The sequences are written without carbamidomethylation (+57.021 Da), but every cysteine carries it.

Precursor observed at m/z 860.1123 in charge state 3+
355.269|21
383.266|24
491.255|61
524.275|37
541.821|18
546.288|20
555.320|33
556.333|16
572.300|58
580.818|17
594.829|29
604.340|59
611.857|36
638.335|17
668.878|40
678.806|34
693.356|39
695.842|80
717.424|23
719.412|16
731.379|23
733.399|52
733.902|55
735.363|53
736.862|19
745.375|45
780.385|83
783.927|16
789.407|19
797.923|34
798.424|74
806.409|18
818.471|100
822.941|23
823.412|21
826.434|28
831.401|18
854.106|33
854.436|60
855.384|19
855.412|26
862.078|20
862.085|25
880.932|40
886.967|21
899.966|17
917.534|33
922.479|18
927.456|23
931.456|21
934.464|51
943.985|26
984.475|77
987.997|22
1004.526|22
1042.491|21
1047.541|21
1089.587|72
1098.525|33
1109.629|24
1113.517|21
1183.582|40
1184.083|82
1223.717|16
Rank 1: VIGIIDRDGGLIKEDGFSFEEIR
Estimated confidence: high, 90%
Close rivals: none
Formula: C115H184N30O37
Monoisotopic mass: 2577.3439 Da
Error: -11.2 ppm
Interpreted peaks: y4 (546.288); y5 +F (693.356); y6 +S (780.385); y7 +F (927.456); y8 +G (984.475); y12^2 (735.363); y21^2 (1183.582); y21^3 (789.407); b4 (383.266); b11 (1109.629); b11^2 (555.320); b12^2 +I (611.857); a4 (355.269); precursor-H2O^3 (854.106); precursor-NH3^3 (854.436); y21^2 isotope (1184.083)
Likely co-fragmented peptide: SNKEIYAQLIDDVNGVTILAASSR [z=3] - y5 (491.255); b5 (572.300); y6 (604.340); y7 (717.424); y8 (818.471); y9 (917.534); b8 (934.464); b9 (1047.541)

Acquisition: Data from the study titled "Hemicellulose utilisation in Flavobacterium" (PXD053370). The biological material was derived from Flavobacterium sp. F52. Recorded for this sample: material: whole cells; medium: minimal A medium with glucose. Digestion: trypsin. Instrument used: Orbitrap Fusion.